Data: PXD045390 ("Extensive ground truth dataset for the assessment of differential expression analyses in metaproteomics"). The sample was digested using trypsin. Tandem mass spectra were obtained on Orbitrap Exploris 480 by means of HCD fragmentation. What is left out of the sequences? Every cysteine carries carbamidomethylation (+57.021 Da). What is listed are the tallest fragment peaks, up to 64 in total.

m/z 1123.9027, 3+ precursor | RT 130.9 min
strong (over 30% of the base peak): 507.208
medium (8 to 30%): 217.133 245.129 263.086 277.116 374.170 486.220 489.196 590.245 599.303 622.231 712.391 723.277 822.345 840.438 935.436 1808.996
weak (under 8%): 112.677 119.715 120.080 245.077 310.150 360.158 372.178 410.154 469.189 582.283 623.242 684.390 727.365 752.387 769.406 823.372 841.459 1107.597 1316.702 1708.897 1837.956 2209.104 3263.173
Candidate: QVEELIGAPVALLSTSPERDDTILVTDPFED
Probability correct: 90%
Elemental formula: C148H237N35O54
Monoisotopic mass: 3368.6875 Da
Matched intensity: 81%
Cleavages seen: 13 of 30
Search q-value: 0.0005
Order not fixed by the main ion series: Q1-E4, P9-A11, L12-I23, E30-D31
Assigned peaks: y2 at 263.09 | y3 at 410.15 | y4 at 507.21 | y5 at 622.23 | y6 at 723.28 | y7 at 822.35 | y8 at 935.44 | b4 at 486.22 | b5 at 599.30 | b6 at 712.39 | b7 at 769.41 | b8 at 840.44 | b11 at 1107.60 | y2-H2O at 245.08 | y4-H2O at 489.20 | b4-NH3 at 469.19 | b5-NH3 at 582.28 | b7-NH3 at 752.39 | a6 at 684.39 | PF-CO internal at 217.13 | PF internal at 245.13 | FE internal at 277.12 | EEL internal at 372.18 | PFE internal at 374.17 | F immonium at 120.08